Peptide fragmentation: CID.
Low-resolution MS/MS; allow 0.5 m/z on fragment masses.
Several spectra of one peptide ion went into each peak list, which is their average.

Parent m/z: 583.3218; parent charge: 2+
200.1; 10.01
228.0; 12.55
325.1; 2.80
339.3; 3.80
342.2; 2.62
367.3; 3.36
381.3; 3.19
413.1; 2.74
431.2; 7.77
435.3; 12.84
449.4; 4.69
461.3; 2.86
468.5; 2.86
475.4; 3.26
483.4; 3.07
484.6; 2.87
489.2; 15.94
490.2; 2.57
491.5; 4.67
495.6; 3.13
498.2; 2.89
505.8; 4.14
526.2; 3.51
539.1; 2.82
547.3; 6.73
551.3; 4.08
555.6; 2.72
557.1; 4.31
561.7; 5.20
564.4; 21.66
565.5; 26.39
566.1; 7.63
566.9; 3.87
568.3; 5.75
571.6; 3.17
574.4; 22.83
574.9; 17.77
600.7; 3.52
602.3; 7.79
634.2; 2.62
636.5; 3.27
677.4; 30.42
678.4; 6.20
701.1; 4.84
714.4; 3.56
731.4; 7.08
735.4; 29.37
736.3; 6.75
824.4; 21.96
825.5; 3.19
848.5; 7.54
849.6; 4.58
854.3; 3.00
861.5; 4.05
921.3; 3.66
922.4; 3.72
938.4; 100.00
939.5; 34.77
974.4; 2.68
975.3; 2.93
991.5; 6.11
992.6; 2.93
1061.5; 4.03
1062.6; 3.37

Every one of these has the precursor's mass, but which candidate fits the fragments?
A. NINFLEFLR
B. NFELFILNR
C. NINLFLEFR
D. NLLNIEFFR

NINFLEFLR, candidate A. Matches (b and y ions) = 14 for A, 2 for B, 9 for C and 7 for D.

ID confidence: firm
What each peak is: 200.1 [a2], 228.0 [b2], 325.1 [b3-NH3], 342.2 [b3], 435.3 [y3], 489.2 [b4], 490.2 [b4 isotope], 547.3 [y4-NH3], 564.4 [y4], 574.4 [prec-H2O^2], 602.3 [b5], 677.4 [y5], 678.4 [y5 isotope], 714.4 [b6-NH3], 731.4 [b6], 824.4 [y6], 825.5 [y6 isotope], 938.4 [y7], 939.5 [y7 isotope], 974.4 [b8-NH3], 991.5 [b8], 992.6 [b8 isotope]